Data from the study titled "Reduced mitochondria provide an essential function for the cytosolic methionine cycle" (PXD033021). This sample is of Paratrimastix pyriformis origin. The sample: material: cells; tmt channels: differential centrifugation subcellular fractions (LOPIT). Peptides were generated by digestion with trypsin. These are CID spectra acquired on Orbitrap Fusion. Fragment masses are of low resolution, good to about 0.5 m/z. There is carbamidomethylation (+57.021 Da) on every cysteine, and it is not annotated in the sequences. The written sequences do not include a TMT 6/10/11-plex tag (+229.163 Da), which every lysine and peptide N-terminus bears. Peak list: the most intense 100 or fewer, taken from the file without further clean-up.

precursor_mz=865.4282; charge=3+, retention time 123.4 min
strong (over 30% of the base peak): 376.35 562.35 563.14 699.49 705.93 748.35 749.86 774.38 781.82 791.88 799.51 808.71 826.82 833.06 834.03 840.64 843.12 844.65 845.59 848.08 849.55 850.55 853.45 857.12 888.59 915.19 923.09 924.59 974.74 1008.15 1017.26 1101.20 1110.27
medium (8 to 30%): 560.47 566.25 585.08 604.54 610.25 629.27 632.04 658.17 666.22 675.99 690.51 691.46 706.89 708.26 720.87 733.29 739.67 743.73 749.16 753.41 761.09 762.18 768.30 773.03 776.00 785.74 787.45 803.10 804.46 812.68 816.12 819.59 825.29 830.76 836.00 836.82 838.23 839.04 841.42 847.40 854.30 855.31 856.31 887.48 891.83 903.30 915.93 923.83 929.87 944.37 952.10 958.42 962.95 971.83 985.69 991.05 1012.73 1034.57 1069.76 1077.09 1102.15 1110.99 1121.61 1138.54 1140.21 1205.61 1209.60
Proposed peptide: IN(deam)GTGTLSYADGDSYTGEWK, fair, 80%
Observed mass: 2593.263 Da
Fragment annotation: 376.35 y1 | 562.35 y2 | 849.55 y5 | 1012.73 y6 | 774.38 b6 | 887.48 b7 | 974.74 b8 | 791.88 b14^2 | 1017.26 b18^2 | 1110.27 b19^2 | 915.19 b16-H2O^2 | 1008.15 b18-H2O^2 | 1101.20 b19-H2O^2 | 748.35 y4 or b13^2